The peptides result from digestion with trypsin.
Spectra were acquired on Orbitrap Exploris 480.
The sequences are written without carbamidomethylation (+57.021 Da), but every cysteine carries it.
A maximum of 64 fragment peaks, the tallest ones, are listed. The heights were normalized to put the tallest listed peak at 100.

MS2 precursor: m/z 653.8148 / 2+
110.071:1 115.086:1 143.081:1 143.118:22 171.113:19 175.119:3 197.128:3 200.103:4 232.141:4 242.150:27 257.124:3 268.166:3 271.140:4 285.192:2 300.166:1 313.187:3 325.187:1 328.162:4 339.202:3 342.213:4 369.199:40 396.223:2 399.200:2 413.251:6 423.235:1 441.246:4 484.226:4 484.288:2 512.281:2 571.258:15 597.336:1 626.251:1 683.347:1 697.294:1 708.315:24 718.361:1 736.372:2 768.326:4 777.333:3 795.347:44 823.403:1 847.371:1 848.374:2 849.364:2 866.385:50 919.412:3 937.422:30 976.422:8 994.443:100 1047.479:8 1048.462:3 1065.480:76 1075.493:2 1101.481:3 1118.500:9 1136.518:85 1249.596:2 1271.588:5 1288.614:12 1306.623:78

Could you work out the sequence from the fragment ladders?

The precursor m/z of 653.8148 at charge 2+ translates to a neutral mass of 1305.615 Da.

From a start of water plus a proton (19.018), the y ions read from the C-terminal end:
y1 175.119: +156.101 = R
y2 232.141: +57.022 = G
y3 369.199: +137.058 = H
y4 484.226: +115.027 = D
y5 571.258: +87.032 = S
y6 708.315: +137.057 = H
y7 795.347: +87.032 = S
y8 866.385: +71.038 = A
y9 937.422: +71.037 = A
y10 994.443: +57.021 = G
y11 1065.480: +71.037 = A
y12 1136.518: +71.038 = A
y13 1249.596: +113.078 = L/I
Between the last y ion and the whole peptide (MH+): 57.03 = G

b ladder as read from the N-terminus, with a proton (1.007) as the base:
b2 171.113: +170.106 = a mass that would fit A + V, or G + L/I
b3 242.150: +71.037 = A
b4 313.187: +71.037 = A
b? 441.246: +128.059 = a mass that would fit Q, or A + G
b? 512.281: +71.035 = A
b? 736.372: +224.091 = a mass that would fit H + S
b? 823.403: +87.031 = S
b? 1075.493: +252.090 = a mass that would fit D + H
Gap between the last b ion and the whole peptide (MH+, less water): 213.12 = a mass that would fit G + R, or N + V

The spectrum matches GIAAGAASHSDHGR, whose calculated mass is 1305.617 Da. The masses do not tell L from I, so that choice is not read from the ladders.

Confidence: very strong, 99%
Matched peaks:
- 994.443: y10
- 1136.518: y12
- 1306.623: parent
- 1065.480: y11
- 866.385: y8
- 795.347: y7
- 369.199: y3
- 937.422: y9
- 242.150: b3
- 708.315: y6
- 143.118: a2
- 171.113: b2
- 571.258: y5
- 1118.500: y12-H2O
- 1047.479: y11-H2O
- 413.251: a6
- 200.103: int(AAG)
- 484.226: y4
- 441.246: b6
- 232.141: y2
- 271.140: int(AAGA)
- 777.333: y7-H2O
- 175.119: y1
- 313.187: b4
- 919.412: y9-H2O
- 1048.462: y11-NH3
- 1249.596: y13
- 484.288: a7
- 285.192: a4
- 849.364: y8-NH3
- 1075.493: b12
- 736.372: b9
- 848.374: y8-H2O
- 512.281: b7
- 718.361: b9-H2O
- 143.081: int(AA)
- 423.235: b6-H2O
- 823.403: b10
- 115.086: int(AA-CO)
- 110.071: immonium H